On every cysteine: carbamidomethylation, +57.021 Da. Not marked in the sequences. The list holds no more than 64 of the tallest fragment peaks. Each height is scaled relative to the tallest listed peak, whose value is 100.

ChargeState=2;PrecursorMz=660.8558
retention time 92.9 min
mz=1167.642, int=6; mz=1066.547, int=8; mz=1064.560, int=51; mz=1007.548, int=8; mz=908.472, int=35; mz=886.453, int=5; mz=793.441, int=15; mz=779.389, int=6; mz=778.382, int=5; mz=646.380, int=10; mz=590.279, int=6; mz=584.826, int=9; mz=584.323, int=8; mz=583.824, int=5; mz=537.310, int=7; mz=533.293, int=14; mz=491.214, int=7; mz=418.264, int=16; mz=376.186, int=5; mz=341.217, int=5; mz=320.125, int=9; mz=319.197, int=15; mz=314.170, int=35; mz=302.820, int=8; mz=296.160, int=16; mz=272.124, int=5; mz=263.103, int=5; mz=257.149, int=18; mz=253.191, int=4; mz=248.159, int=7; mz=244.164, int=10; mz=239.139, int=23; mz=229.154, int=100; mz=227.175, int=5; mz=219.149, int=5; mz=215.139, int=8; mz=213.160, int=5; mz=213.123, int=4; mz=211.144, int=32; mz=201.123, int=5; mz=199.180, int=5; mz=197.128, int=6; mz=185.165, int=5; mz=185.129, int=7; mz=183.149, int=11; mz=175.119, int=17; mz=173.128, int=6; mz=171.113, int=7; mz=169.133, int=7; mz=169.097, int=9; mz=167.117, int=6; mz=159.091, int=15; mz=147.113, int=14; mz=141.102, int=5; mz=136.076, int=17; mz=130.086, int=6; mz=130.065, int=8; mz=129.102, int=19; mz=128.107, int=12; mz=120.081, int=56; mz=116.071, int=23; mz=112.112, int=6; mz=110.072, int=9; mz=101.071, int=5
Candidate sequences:
1. (+42.01)-TLGVDFIDVATK	80%
Ions assigned: 147.11: y1 | 248.16: y2 | 319.20: y3 | 418.26: y4 | 533.29: y5 | 646.38: y6 | 793.44: y7 | 908.47: y8 | 1007.55: y9 | 1064.56: y10 | 257.15: b2 | 314.17: b3 | 129.10: y1-H2O | 130.09: y1-NH3 | 239.14: b2-H2O | 296.16: b3-H2O | 116.07: a1 | 229.15: a2 | 171.11: internal-LG | 263.10: internal-DF | 272.12: internal-GVD | 376.19: internal-DFI | 491.21: internal-DFID | 120.08: F immonium

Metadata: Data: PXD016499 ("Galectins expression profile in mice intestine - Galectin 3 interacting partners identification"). The origin of the sample is Mus musculus. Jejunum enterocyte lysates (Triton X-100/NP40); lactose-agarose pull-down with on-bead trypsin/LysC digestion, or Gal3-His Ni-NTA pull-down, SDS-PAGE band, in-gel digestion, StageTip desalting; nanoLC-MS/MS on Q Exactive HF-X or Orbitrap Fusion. Experimental condition: strain: C57BL/6; material: jejunum enterocytes. Cleavage enzyme: trypsin. How were the ions fragmented? By HCD.